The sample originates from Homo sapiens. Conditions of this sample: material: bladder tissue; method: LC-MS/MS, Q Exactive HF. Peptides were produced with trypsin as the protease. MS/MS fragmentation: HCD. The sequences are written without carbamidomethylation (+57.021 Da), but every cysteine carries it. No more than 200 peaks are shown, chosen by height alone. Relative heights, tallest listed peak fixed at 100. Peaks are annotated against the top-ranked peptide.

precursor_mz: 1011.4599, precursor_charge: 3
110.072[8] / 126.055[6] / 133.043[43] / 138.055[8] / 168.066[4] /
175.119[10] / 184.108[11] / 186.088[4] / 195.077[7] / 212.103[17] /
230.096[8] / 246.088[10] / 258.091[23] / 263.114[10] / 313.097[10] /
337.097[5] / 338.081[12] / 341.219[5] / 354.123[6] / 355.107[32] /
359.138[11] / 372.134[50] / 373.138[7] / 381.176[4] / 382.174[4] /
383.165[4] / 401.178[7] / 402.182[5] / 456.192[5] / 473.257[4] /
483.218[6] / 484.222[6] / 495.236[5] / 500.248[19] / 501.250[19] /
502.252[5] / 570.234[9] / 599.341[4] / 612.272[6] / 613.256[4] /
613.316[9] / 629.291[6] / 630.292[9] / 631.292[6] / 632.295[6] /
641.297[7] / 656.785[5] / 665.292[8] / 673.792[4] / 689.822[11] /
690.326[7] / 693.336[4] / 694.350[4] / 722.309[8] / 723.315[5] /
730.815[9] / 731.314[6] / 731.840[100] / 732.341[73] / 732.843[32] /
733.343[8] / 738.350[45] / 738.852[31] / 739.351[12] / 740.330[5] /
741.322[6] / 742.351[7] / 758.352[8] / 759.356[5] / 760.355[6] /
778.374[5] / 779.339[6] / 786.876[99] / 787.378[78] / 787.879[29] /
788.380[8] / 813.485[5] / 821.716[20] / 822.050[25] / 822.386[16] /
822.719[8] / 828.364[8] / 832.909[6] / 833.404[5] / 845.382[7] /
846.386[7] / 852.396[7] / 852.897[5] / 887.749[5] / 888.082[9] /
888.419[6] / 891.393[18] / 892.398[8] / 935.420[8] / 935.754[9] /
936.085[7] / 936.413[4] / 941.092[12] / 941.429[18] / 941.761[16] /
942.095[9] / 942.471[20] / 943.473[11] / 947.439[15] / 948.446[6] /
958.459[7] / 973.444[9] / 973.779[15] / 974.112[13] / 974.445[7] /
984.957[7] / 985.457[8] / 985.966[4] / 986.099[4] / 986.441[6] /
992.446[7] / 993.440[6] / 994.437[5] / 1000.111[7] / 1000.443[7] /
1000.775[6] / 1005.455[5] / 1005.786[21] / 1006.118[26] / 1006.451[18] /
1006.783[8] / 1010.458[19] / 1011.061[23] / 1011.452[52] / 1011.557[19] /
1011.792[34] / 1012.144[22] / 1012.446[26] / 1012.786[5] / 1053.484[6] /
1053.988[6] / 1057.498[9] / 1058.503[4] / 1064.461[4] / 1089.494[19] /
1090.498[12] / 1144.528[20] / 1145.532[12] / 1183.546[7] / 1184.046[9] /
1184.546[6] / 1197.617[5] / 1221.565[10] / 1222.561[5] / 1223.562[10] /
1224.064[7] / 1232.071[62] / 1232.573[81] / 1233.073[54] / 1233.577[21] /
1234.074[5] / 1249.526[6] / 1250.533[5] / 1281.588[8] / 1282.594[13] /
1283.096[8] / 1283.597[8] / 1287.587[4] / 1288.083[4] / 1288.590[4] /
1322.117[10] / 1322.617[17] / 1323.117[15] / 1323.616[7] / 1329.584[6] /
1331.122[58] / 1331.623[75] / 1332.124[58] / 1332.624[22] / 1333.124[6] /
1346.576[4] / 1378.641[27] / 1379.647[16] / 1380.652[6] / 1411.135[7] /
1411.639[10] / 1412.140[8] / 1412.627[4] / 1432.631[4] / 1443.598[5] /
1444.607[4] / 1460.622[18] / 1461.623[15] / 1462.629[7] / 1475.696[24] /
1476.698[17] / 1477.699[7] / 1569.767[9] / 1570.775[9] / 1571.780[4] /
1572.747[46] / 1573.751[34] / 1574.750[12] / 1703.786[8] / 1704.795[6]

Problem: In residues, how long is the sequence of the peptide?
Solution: Length: 25 residues.

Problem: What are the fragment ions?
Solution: 786.876 y13(2+), 1232.573 y20(2+) 13C, 787.378 y13(2+) 13C, 1331.623 y22(2+) 13C, 1232.071 y20(2+), 1332.124 y22(2+) 13C2, 1331.122 y22(2+), 1233.073 y20(2+) 13C2, 1011.452 parent(3+), 372.134 b3, 1572.747 y13, 738.350 y12(2+), 133.043 immonium C(cam), 1573.751 y13 13C, 1011.792 parent(3+) 13C, 355.107 b3-17, 738.852 y12(2+) 13C, 787.879 y13(2+) 13C2, 1378.641 y11, 1006.118 parent-17(3+) 13C, 1475.696 y12, 258.091 internal PC, 1332.624 y22(2+) 13C3, 1233.577 y20(2+) 13C3, 1005.786 parent-17(3+), 942.471 y7, 1144.528 y9, 1460.622 b12, 941.429 y23(3+) 13C, 1006.451 parent-17(3+) 13C2, 1322.617 y22-18(2+) 13C, 212.103 b2, 1476.698 y12 13C, 1379.647 y11 13C, 941.761 y23(3+) 13C2, 973.779 y24(3+) 13C, 1461.623 b12 13C, 1323.117 y22-18(2+) 13C2, 1282.594 y21(2+), 974.112 y24(3+) 13C2, 1574.750 y13 13C2, 739.351 y12(2+) 13C2, 941.092 y23(3+), 1145.532 y9 13C, 689.822 y11(2+), 359.138 internal CPT, 943.473 y7 13C, 184.108 a2, 1322.117 y22-18(2+), 175.119 y1, 1411.639 y23(2+) 13C, 1223.562 y20-17(2+), 570.234 b5, 973.444 y24(3+), 613.316 y4, 730.815 b12(2+), 1057.498 y8, 942.095 y23(3+) 13C3, 888.082 y22(3+) 13C, 1184.046 y19(2+) 13C, 1283.096 y21(2+) 13C, 985.457 y16(2+) 13C, 1412.140 y23(2+) 13C2, 1703.786 y14, 1283.597 y21(2+) 13C2, 665.292 b11(2+), 788.380 y13(2+) 13C3, 1006.783 parent-17(3+) 13C3, 230.096 internal PC-28, 1281.588 y10, 110.072 immonium H, 1411.135 y23(2+), 1477.699 y12 13C2, 974.445 y24(3+) 13C3, 1224.064 y20-17(2+) 13C, 984.957 y16(2+), 195.077 b2-17, 1183.546 y19(2+), 742.351 y5, 690.326 y11(2+) 13C, 1462.629 b12 13C2, 852.396 y14(2+), 1323.616 y22-18(2+) 13C3, 373.138 b3 13C, 641.297 y10(2+), 888.419 y22(3+) 13C2, 760.355 internal PPYHHQ, 1380.652 y11 13C2, 779.339 b13(2+), 1053.988 y17(2+) 13C, 1329.584 b11, 354.123 b3-18, 1184.546 y19(2+) 13C2, 1053.484 y17(2+), 632.295 internal PPYHH, 1704.795 y14 13C, 731.314 b12(2+) 13C, 1443.598 b12-17, 852.897 y14(2+) 13C, 456.192 internal PCPT, 1005.455 parent-18(3+), 887.749 y22(3+), 656.785 b11-17(2+), 495.236 internal PPYH, 693.336 internal PTPPYH, 1444.607 b12-17 13C, 1058.503 y8 13C, 1064.461 b9, 1432.631 a12, 985.966 y16(2+) 13C2

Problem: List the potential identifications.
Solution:
1. NPCPTPPYHHQMPPPHSDTVEFYQR: very strong